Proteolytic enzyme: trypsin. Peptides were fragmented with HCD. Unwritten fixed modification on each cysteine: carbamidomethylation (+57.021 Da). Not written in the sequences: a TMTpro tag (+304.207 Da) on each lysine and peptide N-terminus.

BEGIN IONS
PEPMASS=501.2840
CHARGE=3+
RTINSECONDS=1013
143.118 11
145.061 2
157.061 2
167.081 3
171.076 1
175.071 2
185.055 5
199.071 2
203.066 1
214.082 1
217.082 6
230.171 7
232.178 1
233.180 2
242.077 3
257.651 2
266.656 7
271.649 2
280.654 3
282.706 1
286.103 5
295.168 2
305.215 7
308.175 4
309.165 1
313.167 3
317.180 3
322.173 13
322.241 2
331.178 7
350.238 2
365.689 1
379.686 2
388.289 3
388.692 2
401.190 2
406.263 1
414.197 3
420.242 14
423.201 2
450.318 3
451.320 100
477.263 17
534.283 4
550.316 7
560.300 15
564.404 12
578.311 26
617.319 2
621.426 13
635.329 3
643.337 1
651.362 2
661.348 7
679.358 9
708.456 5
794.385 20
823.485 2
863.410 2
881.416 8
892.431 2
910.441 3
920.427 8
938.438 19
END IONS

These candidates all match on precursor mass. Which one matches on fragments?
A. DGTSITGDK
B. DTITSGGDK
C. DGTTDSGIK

It's C: DGTTDSGIK.

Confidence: high
Ions assigned:
| m/z | ion |
|---|---|
| 451.32 | y1 |
| 578.31 | b3 |
| 794.39 | b5 |
| 938.44 | b7 |
| 477.26 | b2 |
| 560.30 | b3-H2O |
| 420.24 | b1 |
| 621.43 | y3 |
| 564.40 | y2 |
| 679.36 | b4 |
| 920.43 | b7-H2O |
| 881.42 | b6 |
| 661.35 | b4-H2O |
| 550.32 | a3 |
| 305.22 | cleaved tag |
| 217.08 | int TD |
| 185.06 | int DS-H2O |
| 708.46 | y4 |
| 910.44 | a7 |
| 863.41 | b6-H2O |
| 651.36 | a4 |
| 199.07 | int TD-H2O |
| 145.06 | int SG |
| 175.07 | int DS-CO |
| 823.49 | y5 |
| 282.71 | y2++ |
| 203.07 | int DS |